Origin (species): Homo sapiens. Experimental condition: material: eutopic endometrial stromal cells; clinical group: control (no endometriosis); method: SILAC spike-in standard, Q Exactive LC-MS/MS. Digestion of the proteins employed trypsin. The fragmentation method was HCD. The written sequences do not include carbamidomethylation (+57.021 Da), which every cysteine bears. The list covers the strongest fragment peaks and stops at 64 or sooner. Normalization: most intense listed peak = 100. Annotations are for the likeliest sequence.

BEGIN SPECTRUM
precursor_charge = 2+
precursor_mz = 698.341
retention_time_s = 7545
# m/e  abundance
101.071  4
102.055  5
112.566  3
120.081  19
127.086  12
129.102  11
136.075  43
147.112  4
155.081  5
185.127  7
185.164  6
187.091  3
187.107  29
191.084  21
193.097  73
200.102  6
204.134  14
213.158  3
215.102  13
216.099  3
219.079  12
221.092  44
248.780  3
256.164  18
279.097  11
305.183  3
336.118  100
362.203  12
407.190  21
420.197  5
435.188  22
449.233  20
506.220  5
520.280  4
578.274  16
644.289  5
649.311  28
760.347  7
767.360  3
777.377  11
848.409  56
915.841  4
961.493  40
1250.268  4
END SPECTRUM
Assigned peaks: 147.112: y1 +K; 204.134: y2 +G; 305.183: y3 +T; 362.203: y4 +G; 449.233: y5 +S; 578.274: y6 +Q[Deamidated]; 649.311: y7 +A; 777.377: y8 +Q; 848.409: y9 +A; 961.493: y10 +I; 221.092: b2 +GY; 336.118: b3 +D; 435.188: b4 +V; 129.102: y1-H2O; 187.107: y2-NH3; 760.347: y8-NH3; 193.097: a2; 407.190: a4; 185.127: internal IA; 185.164: internal VI-CO; 200.102: internal AQ; 213.158: internal VI; 215.102: internal DV; 216.099: internal GTG; 279.097: internal YD; 101.071: Imm-Q; 136.075: Imm-Y
Peptide: GYDVIAQAQ[Deamidated]SGTGK (confidence 99%)
Modifications: deamidation on Q9; Theoretical neutral mass: 1394.6678 Da; Bond coverage: 12 of 13; Neutral mass: 1394.667 Da; Order not shown by the fragments: G1-Y2